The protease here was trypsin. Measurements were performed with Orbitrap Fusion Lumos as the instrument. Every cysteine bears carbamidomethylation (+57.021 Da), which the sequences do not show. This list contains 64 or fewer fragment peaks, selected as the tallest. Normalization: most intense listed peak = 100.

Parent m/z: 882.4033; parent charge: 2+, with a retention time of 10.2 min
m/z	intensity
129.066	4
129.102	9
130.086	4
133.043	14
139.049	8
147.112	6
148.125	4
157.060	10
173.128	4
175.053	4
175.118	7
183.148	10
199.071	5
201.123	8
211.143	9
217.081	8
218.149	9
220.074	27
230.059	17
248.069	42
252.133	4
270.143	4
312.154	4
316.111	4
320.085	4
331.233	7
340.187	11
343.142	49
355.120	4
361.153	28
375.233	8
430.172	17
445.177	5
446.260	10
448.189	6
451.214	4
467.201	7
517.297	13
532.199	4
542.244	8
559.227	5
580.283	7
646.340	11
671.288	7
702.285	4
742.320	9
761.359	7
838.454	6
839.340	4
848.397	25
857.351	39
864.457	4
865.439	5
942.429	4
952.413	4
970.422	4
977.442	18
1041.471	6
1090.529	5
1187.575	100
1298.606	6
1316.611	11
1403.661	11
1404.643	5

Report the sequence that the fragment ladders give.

Precursor m/z = 882.4033, charge = 2+, neutral mass = 1762.792 Da.

Beginning at water plus a proton (19.018), read the y ions from the C-terminus:
y1 147.112: +128.094 = K
y2 218.149: +71.037 = A
y3 331.233: +113.084 = L/I
y4 446.260: +115.027 = D
y5 517.297: +71.037 = A
y6 646.340: +129.043 = E
y7 761.359: +115.019 = D
y8 848.397: +87.038 = S
y9 977.442: +129.045 = E
y10 1090.529: +113.087 = L/I
y11 1187.575: +97.046 = P
y12 1316.611: +129.036 = E
y13 1403.661: +87.050 = S
Last y ion to whole peptide (MH+): 360.14 = an open gap

For the b series, read from the N-terminus and start from a proton (1.007):
b2 248.069: +247.062 = a gap that could be C(+57.02) + S
b3 361.153: +113.084 = L/I
b4 448.189: +87.036 = S

Combined: <gap 247.062>LSEPLESDEADLAK. These steps give only the mass of each gap. Mass does not tell L from I, so L stands for either.

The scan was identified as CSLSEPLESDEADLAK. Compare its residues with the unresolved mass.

C(+57.02)S accounts for the 247.062 gap (calc. 247.063).
The peptide's calculated mass is 1762.793 Da.

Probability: 0.99
Fragment annotation:
129.102  y1-H2O
130.086  y1-NH3
133.043  a1
147.112  y1
183.148  int. PL-CO
199.071  int. SE-H2O
201.123  y2-NH3
211.143  int. PL
217.081  int. SE
218.149  y2
220.074  a2
230.059  b2-H2O
248.069  b2
316.111  int. DEA
331.233  y3
340.187  int. EPL
343.142  b3-H2O
361.153  b3
430.172  b4-H2O
446.260  y4
448.189  b4
517.297  y5
542.244  int. PLESD
646.340  y6
671.288  int. PLESDE
761.359  y7
848.397  y8
977.442  y9
1090.529  y10
1187.575  y11
1298.606  y12-H2O
1316.611  y12
1403.661  y13